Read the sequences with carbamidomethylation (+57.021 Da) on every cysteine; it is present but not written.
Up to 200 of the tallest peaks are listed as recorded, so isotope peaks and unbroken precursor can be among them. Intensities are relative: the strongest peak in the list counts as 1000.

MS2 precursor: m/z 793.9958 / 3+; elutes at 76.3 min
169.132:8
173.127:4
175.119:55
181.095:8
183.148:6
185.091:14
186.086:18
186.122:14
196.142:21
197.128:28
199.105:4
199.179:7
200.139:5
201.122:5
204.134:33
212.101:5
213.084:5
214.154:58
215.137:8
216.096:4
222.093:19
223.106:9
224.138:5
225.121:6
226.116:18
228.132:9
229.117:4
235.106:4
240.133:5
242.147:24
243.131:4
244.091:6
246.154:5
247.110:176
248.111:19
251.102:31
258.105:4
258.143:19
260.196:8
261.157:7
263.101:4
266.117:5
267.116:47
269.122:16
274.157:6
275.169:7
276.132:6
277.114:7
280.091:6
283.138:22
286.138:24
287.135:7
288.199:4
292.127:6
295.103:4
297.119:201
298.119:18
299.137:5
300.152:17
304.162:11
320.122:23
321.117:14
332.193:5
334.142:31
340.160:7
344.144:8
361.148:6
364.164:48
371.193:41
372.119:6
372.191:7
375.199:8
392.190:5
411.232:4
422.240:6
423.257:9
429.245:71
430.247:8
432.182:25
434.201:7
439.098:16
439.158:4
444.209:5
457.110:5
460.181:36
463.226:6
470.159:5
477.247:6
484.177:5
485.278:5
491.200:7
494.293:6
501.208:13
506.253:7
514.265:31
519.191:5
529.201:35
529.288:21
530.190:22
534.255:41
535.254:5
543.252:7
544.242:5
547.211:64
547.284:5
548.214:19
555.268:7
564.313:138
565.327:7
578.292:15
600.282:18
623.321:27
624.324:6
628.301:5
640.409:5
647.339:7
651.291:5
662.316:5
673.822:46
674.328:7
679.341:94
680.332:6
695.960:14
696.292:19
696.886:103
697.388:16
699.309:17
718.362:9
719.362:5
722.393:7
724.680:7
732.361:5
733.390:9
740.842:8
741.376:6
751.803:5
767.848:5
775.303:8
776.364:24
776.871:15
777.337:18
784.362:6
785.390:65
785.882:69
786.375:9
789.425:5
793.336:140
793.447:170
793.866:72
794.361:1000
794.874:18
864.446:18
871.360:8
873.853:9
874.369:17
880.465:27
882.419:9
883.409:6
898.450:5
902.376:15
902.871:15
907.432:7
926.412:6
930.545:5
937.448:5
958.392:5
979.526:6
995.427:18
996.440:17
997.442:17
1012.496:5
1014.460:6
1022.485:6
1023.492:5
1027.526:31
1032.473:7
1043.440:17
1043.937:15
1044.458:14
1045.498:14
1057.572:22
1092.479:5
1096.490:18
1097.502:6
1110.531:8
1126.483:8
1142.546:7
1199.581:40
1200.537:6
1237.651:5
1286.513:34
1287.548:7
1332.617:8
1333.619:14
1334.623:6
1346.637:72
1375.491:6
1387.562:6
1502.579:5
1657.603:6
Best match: MYPGQGPFDTCEDCVGHPQGK
Probability: 90%
Modifications: only the fixed ones
Formula: C100H146N28O34S3
Monoisotopic mass: 2378.9718 Da
Bond coverage: 13 of 20
Protein: Disks large-associated protein 3 (Dlgap3, Q6PFD5)
Protein's organism: Mus musculus
Neutral mass: 2378.966 Da
Assigned peaks: 186.122: y2-H2O; 204.134: y2; 267.116: a2; 332.193: y3; 364.164: a3; 411.232: y4-H2O; 429.245: y4; 430.247: y4 M+1; 623.321: y6; 624.324: y6 M+1; 695.960: y19^3+; 696.292: y19^3+ M+1; 722.393: y7; 751.803: y13^2+; 873.853: y15^2+; 882.419: y8; 902.376: y16^2+; 902.871: y16^2+ M+1; 1043.440: y19^2+; 1043.937: y19^2+ M+1; 1126.483: y10; 1286.513: y11; 1387.562: y12; 1502.579: y13

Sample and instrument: The sample derives from Mus musculus. Sample conditions: genotype: wild type. The proteins underwent trypsin digestion. Instrument: Q Exactive Plus (fragmentation by HCD).